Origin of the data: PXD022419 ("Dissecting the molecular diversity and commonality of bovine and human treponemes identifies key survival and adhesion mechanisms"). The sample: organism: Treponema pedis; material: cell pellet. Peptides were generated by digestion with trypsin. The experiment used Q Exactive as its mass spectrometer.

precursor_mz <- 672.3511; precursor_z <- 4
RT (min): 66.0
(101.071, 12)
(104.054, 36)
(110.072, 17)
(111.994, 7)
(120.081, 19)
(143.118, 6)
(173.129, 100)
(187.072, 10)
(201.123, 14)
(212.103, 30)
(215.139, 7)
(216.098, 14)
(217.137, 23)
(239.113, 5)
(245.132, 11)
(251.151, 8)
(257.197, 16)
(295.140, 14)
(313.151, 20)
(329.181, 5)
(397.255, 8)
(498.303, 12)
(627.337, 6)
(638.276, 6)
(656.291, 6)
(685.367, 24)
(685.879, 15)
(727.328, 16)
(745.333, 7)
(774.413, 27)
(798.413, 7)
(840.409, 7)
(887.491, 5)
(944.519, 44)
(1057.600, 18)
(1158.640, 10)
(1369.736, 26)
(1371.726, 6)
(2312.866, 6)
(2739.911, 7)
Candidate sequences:
* TVGEDTAALMLTNPNTLGLFETHIK [probable, 90%]
Mods: none | Molecular formula: C118H192N30O39S | Protein: Probable glycine dehydrogenase (decarboxylating) subunit 2 (gcvP2, S6A4C1) | Position in protein: 197-221 | Order not shown by the fragments: T1-V2, G3-A8, L9-N13, P14-N15, H23-K25
Fragment ions: immonium M at 104.054, immonium H at 110.072, immonium F at 120.081, a2 at 173.129, int. GE at 187.072, b2 at 201.123, int. NP at 212.103, int. LT at 215.139, int. TN at 216.098, int. LM-CO at 217.137, int. TH at 239.113, int. LM at 245.132, int. HI at 251.151, int. TNP-H2O at 295.140, int. TNP at 313.151, int. LTN at 329.181, y3 at 397.255, y4 at 498.303, y5 at 627.337, b7-H2O at 656.291, y12++ at 685.367, b8-H2O at 727.328, b8 at 745.333, y6 at 774.413, b9-H2O at 840.409, y7 at 887.491, y8 at 944.519, y9 at 1057.600, y10 at 1158.640, y12 at 1369.736